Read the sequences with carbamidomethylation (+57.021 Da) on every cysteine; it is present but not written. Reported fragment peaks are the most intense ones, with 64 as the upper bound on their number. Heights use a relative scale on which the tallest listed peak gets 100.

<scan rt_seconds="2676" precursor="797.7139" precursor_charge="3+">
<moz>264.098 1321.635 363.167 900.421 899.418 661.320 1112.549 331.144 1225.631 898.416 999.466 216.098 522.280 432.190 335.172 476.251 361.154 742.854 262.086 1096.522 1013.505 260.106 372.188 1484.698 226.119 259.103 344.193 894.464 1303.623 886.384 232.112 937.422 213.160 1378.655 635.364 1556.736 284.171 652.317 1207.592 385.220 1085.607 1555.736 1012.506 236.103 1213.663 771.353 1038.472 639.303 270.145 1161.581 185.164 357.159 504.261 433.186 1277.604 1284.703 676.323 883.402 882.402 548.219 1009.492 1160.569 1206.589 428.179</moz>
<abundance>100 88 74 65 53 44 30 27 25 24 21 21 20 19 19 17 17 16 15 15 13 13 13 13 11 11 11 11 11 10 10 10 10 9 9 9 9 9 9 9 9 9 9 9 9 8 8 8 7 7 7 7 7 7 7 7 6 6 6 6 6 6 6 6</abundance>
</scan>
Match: (carb)-GYVLTCVAYPQSDCVIHTHK 90%
Molecular formula: C104H159N29O32S2; Calculated monoisotopic mass: 2390.1147 Da; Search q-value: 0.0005; From protein: Ferredoxin-3, chloroplastic (FD3, Q9ZQG8); Residues: 131-150; Organism: Arabidopsis thaliana; Stretches of unproven order: G1-Y2, T5-V7, P10-Q11, C14-V15, H19-K20
Marked peaks:
mz,ion
185.164,int(VL-CO)
213.160,int(VL)
216.098,int(QS)
226.119,int(PQ)
232.112,int(CV-CO)
236.103,a2
260.106,int(CV)
262.086,int(TC)
264.098,b2
284.171,y2
331.144,int(CVA)
335.172,a3
361.154,int(TCV)
363.167,b3
385.220,y3
428.179,int(PQSD)
432.190,int(TCVA)
476.251,b4
522.280,y4
635.364,y5
652.317,y11-H2O²⁺
661.320,y11²⁺
742.854,y12²⁺
894.464,y7
1009.492,y8
1096.522,y9
1277.604,b11-H2O
1303.623,y11-H2O
1321.635,y11
1484.698,y12
1555.736,y13
1556.736,y13 M+1

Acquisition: The sample derives from Arabidopsis thaliana. Conditions of this sample: material: whole seedlings; time: 11 days old. Protease used: trypsin. Instrument: Orbitrap Fusion Lumos (fragmentation by HCD).